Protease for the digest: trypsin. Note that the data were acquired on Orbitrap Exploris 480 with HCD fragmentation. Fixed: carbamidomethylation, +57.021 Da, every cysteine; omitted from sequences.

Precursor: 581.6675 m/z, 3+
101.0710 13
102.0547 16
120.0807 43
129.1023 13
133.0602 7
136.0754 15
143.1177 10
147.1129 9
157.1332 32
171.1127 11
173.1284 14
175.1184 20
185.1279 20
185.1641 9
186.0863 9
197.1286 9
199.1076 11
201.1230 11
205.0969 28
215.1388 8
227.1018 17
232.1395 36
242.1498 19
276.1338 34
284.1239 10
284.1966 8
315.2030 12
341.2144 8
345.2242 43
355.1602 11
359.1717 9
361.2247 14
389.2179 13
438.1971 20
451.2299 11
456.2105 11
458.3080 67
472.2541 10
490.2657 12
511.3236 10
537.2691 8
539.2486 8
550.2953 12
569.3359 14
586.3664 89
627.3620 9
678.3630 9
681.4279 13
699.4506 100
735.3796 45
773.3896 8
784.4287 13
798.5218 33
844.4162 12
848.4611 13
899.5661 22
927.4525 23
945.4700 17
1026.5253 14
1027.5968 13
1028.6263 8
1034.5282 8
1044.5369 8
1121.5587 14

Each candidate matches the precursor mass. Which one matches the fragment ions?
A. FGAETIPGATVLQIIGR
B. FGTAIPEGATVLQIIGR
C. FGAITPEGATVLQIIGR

(C)
Ion matches (b and y): 14 for A, 15 for B and 17 for C.

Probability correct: 99%
Fragment assignments: y1 = 175.1184, y2 = 232.1395, y3 = 345.2242, y4 = 458.3080, y5 = 586.3664, y6 = 699.4506, y7 = 798.5218, y8 = 899.5661, y12^2 = 627.3620, b2 = 205.0969, b3 = 276.1338, b4 = 389.2179, b5 = 490.2657, b8 = 773.3896, b9 = 844.4162, b10 = 945.4700, b11 = 1044.5369, y5-17 = 569.3359, b5-18 = 472.2541, b10-18 = 927.4525, b11-18 = 1026.5253, a4 = 361.2247, int IG-28 = 143.1177, int AI-28 = 157.1332, int IG = 171.1127, int TV-28 = 173.1284, int AI = 185.1279, int IT-18 = 197.1286, int TP = 199.1076, int TV = 201.1230, int IT = 215.1388, int PE = 227.1018, int LQ = 242.1498, int PEG = 284.1239, int IIG = 284.1966, int PEGA = 355.1602, int PEGAT = 456.2105, imm(Q) = 101.0710, imm(E) = 102.0547, imm(F) = 120.0807